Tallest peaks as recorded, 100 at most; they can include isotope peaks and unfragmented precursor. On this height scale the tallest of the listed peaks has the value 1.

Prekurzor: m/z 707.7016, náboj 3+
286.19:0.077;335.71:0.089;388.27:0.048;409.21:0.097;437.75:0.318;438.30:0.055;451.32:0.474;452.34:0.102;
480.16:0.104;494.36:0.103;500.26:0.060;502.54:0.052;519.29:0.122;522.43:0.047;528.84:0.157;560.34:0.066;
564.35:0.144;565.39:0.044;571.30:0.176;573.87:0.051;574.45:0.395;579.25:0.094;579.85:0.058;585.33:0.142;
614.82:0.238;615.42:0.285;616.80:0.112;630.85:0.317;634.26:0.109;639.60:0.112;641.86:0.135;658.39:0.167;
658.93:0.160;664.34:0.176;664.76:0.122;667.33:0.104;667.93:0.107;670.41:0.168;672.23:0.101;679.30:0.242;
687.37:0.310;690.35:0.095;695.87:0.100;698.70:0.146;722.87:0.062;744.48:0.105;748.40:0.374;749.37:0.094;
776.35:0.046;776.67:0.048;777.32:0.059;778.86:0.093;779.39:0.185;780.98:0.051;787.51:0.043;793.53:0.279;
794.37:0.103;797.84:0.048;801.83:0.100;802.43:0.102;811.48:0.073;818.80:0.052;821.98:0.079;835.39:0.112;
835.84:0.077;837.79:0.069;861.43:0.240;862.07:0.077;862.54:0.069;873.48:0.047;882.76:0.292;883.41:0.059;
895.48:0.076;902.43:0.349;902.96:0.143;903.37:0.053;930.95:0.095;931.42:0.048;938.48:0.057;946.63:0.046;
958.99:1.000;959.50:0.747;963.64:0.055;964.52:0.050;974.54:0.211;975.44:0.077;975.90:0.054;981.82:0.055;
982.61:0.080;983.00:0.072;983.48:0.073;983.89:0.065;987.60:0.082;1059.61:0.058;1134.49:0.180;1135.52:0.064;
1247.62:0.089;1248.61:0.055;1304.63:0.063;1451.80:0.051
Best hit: [+304.2071]-EHVFGLC[+57.0215]LLNDWSAR
Assignment confidence: confident
Modifications: a TMTpro tag on the N-terminus and carbamidomethylation on C7 | Theoretical neutral mass: 2120.0798 Da | Precursor mass error: +1.5 ppm | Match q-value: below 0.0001 | Protein match: fumarylacetoacetase (KY5_4722c, A0A291QD69) | Taxon: Streptomyces formicae | Residues the ladder does not order: E1-H2, W12-S13, A14-R15
Peaks accounted for:
* 286.19 = b2++
* 335.71 = b3++
* 409.21 = b4++
* 437.75 = b5++
* 494.36 = b6++
* 519.29 = y4
* 571.30 = b2
* 574.45 = b7++
* 615.42 = y10-H2O++
* 630.85 = b8++
* 634.26 = y5
* 670.41 = b3
* 687.37 = b9++
* 744.48 = b10++
* 748.40 = y6
* 749.37 = y6 M+1
* 801.83 = b11++
* 835.39 = y14-H2O++
* 861.43 = y7
* 938.48 = b13++
* 974.54 = y8
* 975.44 = y8 M+1
* 987.60 = b6
* 1134.49 = y9
* 1135.52 = y9 M+1
* 1247.62 = y10
* 1248.61 = y10 M+1
* 1304.63 = y11
* 1451.80 = y12

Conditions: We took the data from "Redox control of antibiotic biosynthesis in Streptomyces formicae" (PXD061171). Sample species: Streptomyces formicae. Proteins were subjected to digestion with trypsin. The fragmentation method was CID, and the measurements were made on Orbitrap Eclipse. Fragment masses are of low resolution, good to about 0.5 m/z.